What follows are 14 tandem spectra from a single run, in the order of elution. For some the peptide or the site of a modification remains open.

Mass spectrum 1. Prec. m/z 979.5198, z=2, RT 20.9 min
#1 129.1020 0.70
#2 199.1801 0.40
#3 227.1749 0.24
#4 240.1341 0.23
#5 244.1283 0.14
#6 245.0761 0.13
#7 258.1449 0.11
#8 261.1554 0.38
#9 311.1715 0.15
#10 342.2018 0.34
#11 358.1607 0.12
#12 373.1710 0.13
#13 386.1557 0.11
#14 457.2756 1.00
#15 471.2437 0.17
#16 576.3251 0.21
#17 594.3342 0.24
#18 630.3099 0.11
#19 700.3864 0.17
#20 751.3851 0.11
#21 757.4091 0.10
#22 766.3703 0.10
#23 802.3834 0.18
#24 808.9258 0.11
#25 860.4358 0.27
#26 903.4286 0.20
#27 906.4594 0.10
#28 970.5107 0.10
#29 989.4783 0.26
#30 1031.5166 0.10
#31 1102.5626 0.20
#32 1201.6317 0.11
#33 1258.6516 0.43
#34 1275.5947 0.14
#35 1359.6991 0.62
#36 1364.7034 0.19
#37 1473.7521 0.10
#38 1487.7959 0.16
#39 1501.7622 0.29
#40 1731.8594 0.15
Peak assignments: 261.16 = y2; 457.28 = y4; 594.33 = y5; 860.44 = y7; 989.48 = y8; 1102.56 = y9; 1201.63 = y10; 1258.65 = y11; 1359.70 = y12; 1487.80 = y13; 808.93 = y14^2; 1731.86 = y15; 227.17 = b2; 342.20 = b3; 471.24 = b4; 700.39 = b6; 757.41 = b7; 1364.70 = b12; 1501.76 = b13; 751.39 = b13^2; 906.46 = b16^2; 129.10 = y1-H2O; 244.13 = y2-NH3; 199.18 = a2; 970.51 = p-H2O^2; 240.13 = int. EK-H2O; 245.08 = int. DE; 258.14 = int. EK; 311.17 = int. PVN; 358.16 = int. IDE; 373.17 = int. DEK
Putative IDs:
- IIDEKTGVIEHEHPVNK (0.99)
Organism: Homo sapiens

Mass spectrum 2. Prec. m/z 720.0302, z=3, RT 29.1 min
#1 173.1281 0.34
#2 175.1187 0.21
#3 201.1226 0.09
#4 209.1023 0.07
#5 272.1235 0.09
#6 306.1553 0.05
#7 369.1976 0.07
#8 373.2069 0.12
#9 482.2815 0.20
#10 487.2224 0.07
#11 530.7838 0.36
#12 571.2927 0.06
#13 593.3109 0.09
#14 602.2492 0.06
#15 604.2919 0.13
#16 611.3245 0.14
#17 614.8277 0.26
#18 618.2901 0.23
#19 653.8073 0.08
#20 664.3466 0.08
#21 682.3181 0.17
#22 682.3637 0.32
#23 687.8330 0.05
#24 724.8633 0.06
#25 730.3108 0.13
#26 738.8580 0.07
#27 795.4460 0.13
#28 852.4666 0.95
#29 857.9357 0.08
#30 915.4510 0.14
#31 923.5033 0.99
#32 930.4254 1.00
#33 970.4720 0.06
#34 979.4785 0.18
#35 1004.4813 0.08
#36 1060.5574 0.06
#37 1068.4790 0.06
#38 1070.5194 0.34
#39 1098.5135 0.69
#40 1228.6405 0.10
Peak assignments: 175.12 = y1; 369.20 = y3; 482.28 = y4; 611.32 = y5; 682.36 = y6; 795.45 = y7; 852.47 = y8; 923.50 = y9; 1060.56 = y10; 530.78 = y10^2; 1228.64 = y12; 614.83 = y12^2; 857.94 = y17^2; 915.45 = y18^2; 979.48 = y19^2; 201.12 = b2; 930.43 = b9; 1098.51 = b11; 618.29 = b12^2; 653.81 = b13^2; 682.32 = b14^2; 738.86 = b15^2; 593.31 = y5-H2O; 664.35 = y6-H2O; 970.47 = y19-H2O^2; 173.13 = a2; 1070.52 = a11; 209.10 = int. AH; 306.16 = int. PAH
Putative IDs:
- SLQDASRGDPAHAGLAELGHR (0.99)
Organism: Homo sapiens

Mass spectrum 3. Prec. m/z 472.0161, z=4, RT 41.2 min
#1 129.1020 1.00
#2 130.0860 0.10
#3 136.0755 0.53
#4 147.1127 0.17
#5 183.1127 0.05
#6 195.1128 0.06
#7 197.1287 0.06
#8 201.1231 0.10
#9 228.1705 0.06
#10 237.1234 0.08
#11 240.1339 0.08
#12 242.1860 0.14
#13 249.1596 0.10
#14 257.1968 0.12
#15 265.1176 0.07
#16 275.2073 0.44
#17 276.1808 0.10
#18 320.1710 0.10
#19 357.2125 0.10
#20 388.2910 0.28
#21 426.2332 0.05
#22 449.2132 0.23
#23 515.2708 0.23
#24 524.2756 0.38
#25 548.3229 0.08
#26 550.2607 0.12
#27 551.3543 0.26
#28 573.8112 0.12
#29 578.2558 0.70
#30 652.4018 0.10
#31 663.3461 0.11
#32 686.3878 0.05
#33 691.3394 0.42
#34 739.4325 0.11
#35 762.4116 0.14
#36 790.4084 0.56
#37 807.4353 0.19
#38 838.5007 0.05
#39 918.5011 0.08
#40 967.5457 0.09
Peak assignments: 147.11 = y1; 275.21 = y2; 388.29 = y3; 551.35 = y4; 276.18 = y4^2; 652.40 = y5; 739.43 = y6; 838.50 = y7; 967.55 = y8; 548.32 = y9^2; 320.17 = b2; 449.21 = b3; 578.26 = b4; 691.34 = b5; 790.41 = b6; 918.50 = b7; 524.28 = b8^2; 573.81 = b9^2; 129.10 = y1-H2O; 130.09 = y1-NH3; 257.20 = y2-H2O; 515.27 = b8-H2O^2; 550.26 = a4; 663.35 = a5; 762.41 = a6; 228.17 = int. VK; 237.12 = int. TY-CO; 242.19 = int. IK; 265.12 = int. TY; 357.21 = int. VKE; 136.08 = imm(Y)
Putative IDs:
- RYEEIVKEVSTYIKK (0.99)

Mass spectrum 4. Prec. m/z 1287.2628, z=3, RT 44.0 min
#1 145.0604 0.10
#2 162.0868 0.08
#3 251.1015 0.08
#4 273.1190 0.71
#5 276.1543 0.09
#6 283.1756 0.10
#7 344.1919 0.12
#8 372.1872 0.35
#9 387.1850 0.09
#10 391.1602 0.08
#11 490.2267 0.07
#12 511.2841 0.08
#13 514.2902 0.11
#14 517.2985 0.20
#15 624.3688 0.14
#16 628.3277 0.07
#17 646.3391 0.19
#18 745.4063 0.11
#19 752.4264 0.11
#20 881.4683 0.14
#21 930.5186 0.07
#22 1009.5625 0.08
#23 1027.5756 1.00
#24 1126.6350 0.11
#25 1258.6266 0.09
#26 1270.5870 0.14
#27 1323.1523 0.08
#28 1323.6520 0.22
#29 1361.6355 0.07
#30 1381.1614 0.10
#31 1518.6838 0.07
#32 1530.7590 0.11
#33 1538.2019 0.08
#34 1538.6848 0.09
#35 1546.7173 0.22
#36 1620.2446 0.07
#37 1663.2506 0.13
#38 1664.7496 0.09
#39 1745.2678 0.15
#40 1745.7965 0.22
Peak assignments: 276.15 = y2; 517.30 = y4; 646.34 = y5; 745.41 = y6; 930.52 = y8; 1027.58 = y9; 514.29 = y9^2; 1126.64 = y10; 1530.76 = y14; 1258.63 = y24^2; 1323.15 = y25^2; 1663.25 = y31^2; 145.06 = b2; 273.12 = b3; 372.19 = b4; 387.19 = y3-NH3; 628.33 = y5-H2O; 1009.56 = y9-H2O; 344.19 = a4; 251.10 = int. YS; 283.18 = int. PGK; 511.28 = int. PGKVE; 624.37 = int. PGKVEL; 1323.65 = y25^2 M+1
Putative IDs:
- SGQVYSFGC(cam)NDEGALGRDTSVEGSEMVPGKVELQEK (0.90)
Organism: Homo sapiens

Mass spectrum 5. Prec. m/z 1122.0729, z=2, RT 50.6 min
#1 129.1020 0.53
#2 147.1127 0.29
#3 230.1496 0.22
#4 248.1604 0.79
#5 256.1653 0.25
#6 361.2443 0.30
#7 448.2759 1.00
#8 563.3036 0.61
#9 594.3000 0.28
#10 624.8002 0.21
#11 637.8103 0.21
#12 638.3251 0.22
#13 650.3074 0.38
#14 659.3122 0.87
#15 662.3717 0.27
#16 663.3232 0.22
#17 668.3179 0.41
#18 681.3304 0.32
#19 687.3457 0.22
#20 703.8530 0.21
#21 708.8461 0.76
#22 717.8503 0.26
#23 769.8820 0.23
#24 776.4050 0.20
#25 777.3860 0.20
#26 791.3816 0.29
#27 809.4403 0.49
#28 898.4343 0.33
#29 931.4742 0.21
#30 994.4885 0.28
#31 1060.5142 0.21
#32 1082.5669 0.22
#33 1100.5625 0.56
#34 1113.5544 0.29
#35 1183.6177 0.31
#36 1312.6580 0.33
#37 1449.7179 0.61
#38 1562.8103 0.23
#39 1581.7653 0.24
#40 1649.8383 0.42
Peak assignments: 147.11 = y1; 248.16 = y2; 361.24 = y3; 448.28 = y4; 563.30 = y5; 662.37 = y6; 809.44 = y7; 1082.57 = y10; 1183.62 = y11; 1312.66 = y12; 1449.72 = y13; 1562.81 = y14; 1649.84 = y15; 994.49 = y18^2; 256.17 = b2; 594.30 = b5; 681.33 = b6; 931.47 = b8; 1060.51 = b9; 624.80 = b11^2; 668.32 = b12^2; 717.85 = b13^2; 1581.77 = b14; 791.38 = b14^2; 898.43 = b16^2; 230.15 = y2-H2O; 663.32 = b6-H2O; 776.41 = b7-H2O; 777.39 = b7-NH3; 659.31 = b12-H2O^2; 708.85 = b13-H2O^2; 129.10 = a1; 1113.55 = p-NH3^2
Putative IDs:
- (carb)-LVSNHSLHETSSVFVDSLTK (0.99)
Organism: Homo sapiens

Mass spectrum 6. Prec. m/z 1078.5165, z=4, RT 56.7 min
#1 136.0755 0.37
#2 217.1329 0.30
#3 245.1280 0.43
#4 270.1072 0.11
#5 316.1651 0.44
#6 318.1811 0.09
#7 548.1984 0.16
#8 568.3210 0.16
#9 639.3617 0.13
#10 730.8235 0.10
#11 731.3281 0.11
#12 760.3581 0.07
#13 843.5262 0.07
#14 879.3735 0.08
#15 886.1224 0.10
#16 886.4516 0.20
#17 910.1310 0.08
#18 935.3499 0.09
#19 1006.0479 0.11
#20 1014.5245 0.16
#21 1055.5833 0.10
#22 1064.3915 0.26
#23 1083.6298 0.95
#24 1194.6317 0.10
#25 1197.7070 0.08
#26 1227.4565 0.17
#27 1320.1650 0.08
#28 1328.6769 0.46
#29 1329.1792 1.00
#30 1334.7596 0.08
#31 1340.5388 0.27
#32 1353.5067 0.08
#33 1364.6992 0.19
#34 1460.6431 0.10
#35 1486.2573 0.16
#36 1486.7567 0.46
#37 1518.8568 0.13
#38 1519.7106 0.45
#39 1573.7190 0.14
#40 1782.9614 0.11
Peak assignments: 1083.63 = y10; 1518.86 = y15; 1782.96 = y17; 1328.68 = y25^2; 886.12 = y25^3; 1486.26 = y28^2; 935.35 = b9; 1064.39 = b10; 1227.46 = b11; 1340.54 = b12; 1320.17 = y25-NH3^2; 270.11 = int. PGD; 316.17 = int. PFA; 548.20 = int. PGDYD; 136.08 = imm(Y); 886.45 = y25^3 M+1; 1329.18 = y25^2 M+1; 1486.76 = y28^2 M+1
Putative IDs:
- DNKDGSC(cam)SAEYIPFAPGDYDVNITYGGAHIPGSPFRVPVK (0.60)

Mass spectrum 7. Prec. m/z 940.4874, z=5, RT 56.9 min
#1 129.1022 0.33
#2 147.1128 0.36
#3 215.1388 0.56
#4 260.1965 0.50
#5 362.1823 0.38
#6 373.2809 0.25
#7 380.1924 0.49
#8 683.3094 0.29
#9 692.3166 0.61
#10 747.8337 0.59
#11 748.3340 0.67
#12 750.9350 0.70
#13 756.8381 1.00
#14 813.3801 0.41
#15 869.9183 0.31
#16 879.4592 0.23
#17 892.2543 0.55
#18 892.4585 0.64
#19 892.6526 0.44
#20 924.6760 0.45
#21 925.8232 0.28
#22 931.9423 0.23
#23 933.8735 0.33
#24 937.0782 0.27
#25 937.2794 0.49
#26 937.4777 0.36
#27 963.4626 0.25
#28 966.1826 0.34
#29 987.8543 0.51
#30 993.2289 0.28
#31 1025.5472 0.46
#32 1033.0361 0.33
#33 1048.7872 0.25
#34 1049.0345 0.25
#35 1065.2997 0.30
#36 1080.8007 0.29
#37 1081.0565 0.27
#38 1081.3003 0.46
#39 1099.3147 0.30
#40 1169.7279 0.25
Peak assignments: 147.11 = y1; 260.20 = y2; 373.28 = y3; 1169.73 = y10; 750.94 = y13^2; 380.19 = b3; 692.32 = b11^2; 756.84 = b12^2; 813.38 = b13^2; 869.92 = b14^2; 129.10 = y1-H2O; 362.18 = b3-H2O; 683.31 = b11-H2O^2; 747.83 = b12-H2O^2; 215.14 = a2; 937.08 = p-NH3^5; 748.33 = b12-H2O^2 M+1; 937.28 = p-NH3^5 M+1; 937.48 = p-NH3^5 M+2
Putative IDs:
- EIHQFNRDVEDEILWVGERM(ox)PLATSTDHGHNLQTVQLLIK (0.90)
Organism: Homo sapiens

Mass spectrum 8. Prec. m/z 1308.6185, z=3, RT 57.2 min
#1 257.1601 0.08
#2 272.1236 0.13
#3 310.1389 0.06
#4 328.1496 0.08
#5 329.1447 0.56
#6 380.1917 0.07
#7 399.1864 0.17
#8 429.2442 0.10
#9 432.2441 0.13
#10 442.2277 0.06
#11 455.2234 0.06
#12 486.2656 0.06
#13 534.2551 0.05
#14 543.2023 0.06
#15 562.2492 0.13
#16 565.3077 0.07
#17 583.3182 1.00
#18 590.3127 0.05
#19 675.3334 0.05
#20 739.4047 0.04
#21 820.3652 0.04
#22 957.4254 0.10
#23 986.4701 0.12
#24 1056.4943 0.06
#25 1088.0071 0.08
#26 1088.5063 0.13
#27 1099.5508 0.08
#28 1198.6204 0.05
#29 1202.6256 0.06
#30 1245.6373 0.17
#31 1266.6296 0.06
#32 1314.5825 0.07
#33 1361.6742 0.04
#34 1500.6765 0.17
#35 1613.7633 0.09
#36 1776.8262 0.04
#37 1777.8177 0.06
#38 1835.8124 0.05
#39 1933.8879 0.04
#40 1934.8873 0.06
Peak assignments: 429.24 = y4; 486.27 = y5; 583.32 = y6; 739.40 = y8; 986.47 = y10; 1099.55 = y11; 1198.62 = y12; 1361.67 = y13; 1933.89 = b18; 380.19 = int. PGPQ; 399.19 = int. VPDS; 543.20 = int. PDSEN; 1934.89 = b18 M+1
Putative IDs:
- AGGVESC(cam)FLSC(cam)PAHTLFVPDSENSYVLSC(cam)GVPGPQGK (0.90)
Organism: Homo sapiens

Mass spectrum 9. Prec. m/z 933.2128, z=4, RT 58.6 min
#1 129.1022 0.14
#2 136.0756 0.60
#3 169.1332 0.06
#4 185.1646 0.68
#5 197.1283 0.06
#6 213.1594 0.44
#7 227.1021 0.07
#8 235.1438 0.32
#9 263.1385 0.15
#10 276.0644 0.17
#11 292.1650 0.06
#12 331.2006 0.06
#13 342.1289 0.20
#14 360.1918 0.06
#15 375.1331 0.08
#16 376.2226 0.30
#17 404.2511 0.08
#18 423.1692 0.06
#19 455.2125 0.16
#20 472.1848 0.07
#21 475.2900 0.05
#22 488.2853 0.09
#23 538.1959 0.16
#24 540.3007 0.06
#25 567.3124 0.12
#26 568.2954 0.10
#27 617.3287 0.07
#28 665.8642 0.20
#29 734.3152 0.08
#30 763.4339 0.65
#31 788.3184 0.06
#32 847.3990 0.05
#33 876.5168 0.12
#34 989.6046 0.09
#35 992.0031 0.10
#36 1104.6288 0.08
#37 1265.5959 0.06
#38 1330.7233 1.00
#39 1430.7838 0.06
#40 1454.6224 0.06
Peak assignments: 404.25 = y3; 567.31 = y4; 763.43 = y6; 876.52 = y7; 989.60 = y8; 1104.63 = y9; 1330.72 = y11; 665.86 = y11^2; 213.16 = b2; 376.22 = b3; 475.29 = b4; 847.40 = b7; 129.10 = y1-H2O; 185.16 = a2; 169.13 = int. PV-CO; 197.13 = int. PV; 227.10 = int. PE; 235.14 = int. VY-CO; 263.14 = int. VY; 276.06 = int. C(cam)D; 292.17 = int. YK; 342.13 = int. PED; 360.19 = int. YVP; 375.13 = int. VC(cam)D; 423.17 = int. YVC(cam); 455.21 = int. PEDL; 472.18 = int. VC(cam)DP; 488.29 = int. PVYK; 538.20 = int. YVC(cam)D; 568.30 = int. PEDLL; 617.33 = int. PVYKE; 136.08 = imm(Y)
Putative IDs:
- LVYVC(cam)DPVLGDKWDGEGSM(ox)YVPEDLLPVYKEK (0.90)
Organism: Homo sapiens

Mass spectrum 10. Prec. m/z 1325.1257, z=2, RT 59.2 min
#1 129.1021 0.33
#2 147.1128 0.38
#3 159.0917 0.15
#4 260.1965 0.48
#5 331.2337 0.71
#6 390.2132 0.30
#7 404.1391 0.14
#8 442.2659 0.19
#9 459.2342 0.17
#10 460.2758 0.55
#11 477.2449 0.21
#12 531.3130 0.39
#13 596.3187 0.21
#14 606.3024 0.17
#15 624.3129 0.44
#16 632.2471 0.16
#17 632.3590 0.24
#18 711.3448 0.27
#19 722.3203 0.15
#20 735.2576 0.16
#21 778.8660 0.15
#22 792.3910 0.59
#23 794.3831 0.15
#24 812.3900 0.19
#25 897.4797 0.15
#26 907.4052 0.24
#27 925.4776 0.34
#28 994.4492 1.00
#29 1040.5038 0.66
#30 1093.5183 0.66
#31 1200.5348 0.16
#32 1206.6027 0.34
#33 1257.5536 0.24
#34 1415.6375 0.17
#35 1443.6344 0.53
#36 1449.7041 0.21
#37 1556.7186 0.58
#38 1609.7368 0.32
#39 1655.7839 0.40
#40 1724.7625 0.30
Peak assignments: 147.11 = y1; 260.20 = y2; 331.23 = y3; 460.28 = y4; 531.31 = y5; 632.36 = y6; 792.39 = y7; 994.45 = y9; 1093.52 = y10; 1206.60 = y11; 1449.70 = y13; 1609.74 = y14; 1724.76 = y15; 390.21 = b4; 477.24 = b5; 624.31 = b6; 711.34 = b7; 812.39 = b8; 925.48 = b9; 1040.50 = b10; 1200.53 = b11; 1257.55 = b12; 1443.63 = b13; 722.32 = b13^2; 1556.72 = b14; 778.87 = b14^2; 1655.78 = b15; 129.10 = y1-H2O; 442.27 = y4-H2O; 459.23 = b5-H2O; 606.30 = b6-H2O; 794.38 = b8-H2O; 596.32 = a6; 897.48 = a9; 1415.64 = a13; 404.14 = int. C(cam)GW; 159.09 = imm(W)
Putative IDs:
- KGGFSFSTLDC(cam)GWIVSDC(cam)TAEALK (0.99)
Organism: Homo sapiens

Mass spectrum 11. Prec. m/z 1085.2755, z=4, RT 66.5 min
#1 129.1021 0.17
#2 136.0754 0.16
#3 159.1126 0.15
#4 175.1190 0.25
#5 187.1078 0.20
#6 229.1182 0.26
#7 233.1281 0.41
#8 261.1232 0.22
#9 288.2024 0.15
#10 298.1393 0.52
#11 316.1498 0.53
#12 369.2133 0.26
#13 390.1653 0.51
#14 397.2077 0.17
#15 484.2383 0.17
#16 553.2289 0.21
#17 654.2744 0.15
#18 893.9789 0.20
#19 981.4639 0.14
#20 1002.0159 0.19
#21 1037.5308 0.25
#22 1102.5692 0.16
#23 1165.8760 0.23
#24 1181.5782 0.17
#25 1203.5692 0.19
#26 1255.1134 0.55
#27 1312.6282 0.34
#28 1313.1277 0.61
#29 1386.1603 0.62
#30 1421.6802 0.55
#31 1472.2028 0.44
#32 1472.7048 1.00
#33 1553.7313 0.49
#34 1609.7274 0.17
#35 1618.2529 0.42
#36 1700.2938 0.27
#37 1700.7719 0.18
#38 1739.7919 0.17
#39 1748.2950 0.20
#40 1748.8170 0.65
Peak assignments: 175.12 = y1; 893.98 = y16^2; 1002.02 = y18^2; 1037.53 = y19^2; 1181.58 = y21^2; 1255.11 = y22^2; 1312.63 = y23^2; 1386.16 = y24^2; 1421.68 = y25^2; 1472.20 = y26^2; 1553.73 = y27^2; 1618.25 = y28^2; 1165.88 = y30^3; 1203.57 = y31^3; 229.12 = b2; 316.15 = b3; 1609.73 = y28-NH3^2; 1739.79 = y30-NH3^2; 298.14 = b3-H2O; 397.21 = b4-H2O; 159.11 = int. SV-CO; 187.11 = int. SV; 233.13 = int. PY-CO; 261.12 = int. PY; 390.17 = int. PYE; 553.23 = int. PYEY; 654.27 = int. PYEYT; 136.08 = imm(Y); 1313.13 = y23^2 M+1; 1472.70 = y26^2 M+1
Putative IDs:
- LDSVESVLPYEYTAFDFC(cam)QASEGKRPSENLGQVLFGER (0.90)
Organism: Homo sapiens

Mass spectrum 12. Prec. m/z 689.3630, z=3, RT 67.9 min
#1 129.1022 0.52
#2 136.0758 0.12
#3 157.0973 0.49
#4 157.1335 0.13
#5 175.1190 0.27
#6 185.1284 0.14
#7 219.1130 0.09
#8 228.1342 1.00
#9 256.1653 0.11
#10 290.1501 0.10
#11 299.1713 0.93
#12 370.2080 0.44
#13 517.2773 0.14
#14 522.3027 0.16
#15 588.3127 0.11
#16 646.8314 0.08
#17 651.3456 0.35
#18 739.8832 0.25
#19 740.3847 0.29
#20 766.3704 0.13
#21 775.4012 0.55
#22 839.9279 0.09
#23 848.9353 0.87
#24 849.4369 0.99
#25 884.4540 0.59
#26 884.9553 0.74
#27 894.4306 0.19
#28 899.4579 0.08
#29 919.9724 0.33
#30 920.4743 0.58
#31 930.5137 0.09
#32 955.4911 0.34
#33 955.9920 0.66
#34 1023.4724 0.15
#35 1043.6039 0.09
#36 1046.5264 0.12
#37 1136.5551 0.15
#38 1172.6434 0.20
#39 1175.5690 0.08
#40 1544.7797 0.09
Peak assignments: 175.12 = y1; 522.30 = y4; 651.35 = y5; 766.37 = y6; 894.43 = y7; 1023.47 = y8; 1136.56 = y9; 646.83 = y10^2; 739.88 = y12^2; 775.40 = y13^2; 848.94 = y14^2; 884.45 = y15^2; 919.97 = y16^2; 955.49 = y17^2; 157.10 = b1; 228.13 = b2; 299.17 = b3; 370.21 = b4; 517.28 = b5; 588.31 = b6; 930.51 = b9; 1043.60 = b10; 1172.64 = b11; 1544.78 = b14; 839.93 = y14-H2O^2; 129.10 = a1; 157.13 = int. AL-CO; 185.13 = int. AL; 219.11 = int. AF; 290.15 = int. AAF; 136.08 = imm(Y); 740.38 = y12^2 M+1; 849.44 = y14^2 M+1; 884.96 = y15^2 M+1; 920.47 = y16^2 M+1; 955.99 = y17^2 M+1
Putative IDs:
- (carb)-LAAAFAVSRLEQDEYALR (0.99)
Organism: Homo sapiens

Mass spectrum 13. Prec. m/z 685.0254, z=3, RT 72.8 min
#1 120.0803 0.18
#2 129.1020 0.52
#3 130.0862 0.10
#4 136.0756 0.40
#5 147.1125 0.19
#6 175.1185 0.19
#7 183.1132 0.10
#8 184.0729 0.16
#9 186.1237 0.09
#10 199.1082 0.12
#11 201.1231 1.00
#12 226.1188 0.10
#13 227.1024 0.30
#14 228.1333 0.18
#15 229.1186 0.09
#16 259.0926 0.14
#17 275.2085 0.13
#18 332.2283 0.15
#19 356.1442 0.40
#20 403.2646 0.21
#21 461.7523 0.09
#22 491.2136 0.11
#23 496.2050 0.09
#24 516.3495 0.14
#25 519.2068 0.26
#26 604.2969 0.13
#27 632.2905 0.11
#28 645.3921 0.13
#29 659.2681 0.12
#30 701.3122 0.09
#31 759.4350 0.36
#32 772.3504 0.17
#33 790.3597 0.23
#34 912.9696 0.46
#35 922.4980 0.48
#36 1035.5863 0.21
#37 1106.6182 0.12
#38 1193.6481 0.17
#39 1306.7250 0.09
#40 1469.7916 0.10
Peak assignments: 147.11 = y1; 275.21 = y2; 332.23 = y3; 403.26 = y4; 516.35 = y5; 645.39 = y6; 759.44 = y7; 922.50 = y8; 461.75 = y8^2; 1035.59 = y9; 1106.62 = y10; 1193.65 = y11; 1306.73 = y12; 1469.79 = y13; 912.97 = y16^2; 229.12 = b2; 129.10 = y1-H2O; 130.09 = y1-NH3; 201.12 = a2; 186.12 = int. GK; 199.11 = int. PE-CO; 227.10 = int. PE; 259.09 = int. EE; 356.14 = int. PEE; 519.21 = int. PEEY; 632.29 = int. PEEYL; 136.08 = imm(Y)
Putative IDs:
- DLPEEYLSAIYNEIAGKK (0.99)
Organism: Homo sapiens

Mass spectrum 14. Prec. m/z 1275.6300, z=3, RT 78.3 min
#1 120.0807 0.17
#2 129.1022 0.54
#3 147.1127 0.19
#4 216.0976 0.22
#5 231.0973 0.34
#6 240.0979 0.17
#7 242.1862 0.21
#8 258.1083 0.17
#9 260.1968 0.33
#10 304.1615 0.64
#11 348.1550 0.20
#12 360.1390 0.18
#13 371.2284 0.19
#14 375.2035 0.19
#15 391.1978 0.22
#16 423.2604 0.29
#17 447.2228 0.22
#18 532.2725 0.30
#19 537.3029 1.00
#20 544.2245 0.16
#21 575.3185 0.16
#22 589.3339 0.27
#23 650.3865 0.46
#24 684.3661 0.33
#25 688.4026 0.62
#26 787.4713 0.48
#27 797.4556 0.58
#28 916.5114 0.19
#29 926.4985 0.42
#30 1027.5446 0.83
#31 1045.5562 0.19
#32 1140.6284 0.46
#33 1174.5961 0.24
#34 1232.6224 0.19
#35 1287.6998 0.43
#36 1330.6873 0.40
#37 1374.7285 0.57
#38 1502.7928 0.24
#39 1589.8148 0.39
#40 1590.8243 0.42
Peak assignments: 147.11 = y1; 260.20 = y2; 423.26 = y3; 537.30 = y4; 650.39 = y5; 797.46 = y6; 926.50 = y7; 1027.54 = y8; 1140.63 = y9; 1287.70 = y10; 1374.73 = y11; 1502.79 = y12; 1589.81 = y13; 242.19 = b2; 371.23 = b3; 589.33 = b5; 688.40 = b6; 787.47 = b7; 916.51 = b8; 1045.56 = b9; 1174.60 = b10; 1330.69 = b12; 129.10 = y1-H2O; 216.10 = int. QS; 231.10 = int. ET; 240.10 = int. EQ-H2O; 258.11 = int. EQ; 348.16 = int. EAF; 360.14 = int. TEE; 375.20 = int. FIN; 391.20 = int. INY; 447.22 = int. EAFV; 120.08 = imm(F); 1590.82 = y13 M+1
Putative IDs:
- LKEAFVVEEEGVGETMTEEQSQSFLTEFINYIK (0.99)
Organism: Homo sapiens

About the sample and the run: The material is from Homo sapiens. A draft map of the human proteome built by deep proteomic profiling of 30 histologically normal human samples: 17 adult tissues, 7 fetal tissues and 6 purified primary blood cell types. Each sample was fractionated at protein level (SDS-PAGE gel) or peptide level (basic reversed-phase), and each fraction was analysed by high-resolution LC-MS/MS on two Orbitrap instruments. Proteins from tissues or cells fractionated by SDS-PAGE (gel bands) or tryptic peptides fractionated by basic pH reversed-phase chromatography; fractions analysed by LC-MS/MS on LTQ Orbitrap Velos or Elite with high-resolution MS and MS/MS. Sample conditions: clinical group: histologically normal; time: fetal; material: testis; extract: basic reversed-phase peptide fractionation; method: basic reversed-phase fractionation, LTQ Orbitrap Elite; fraction: 23. The sample was digested using trypsin. Fragmentation was done with HCD.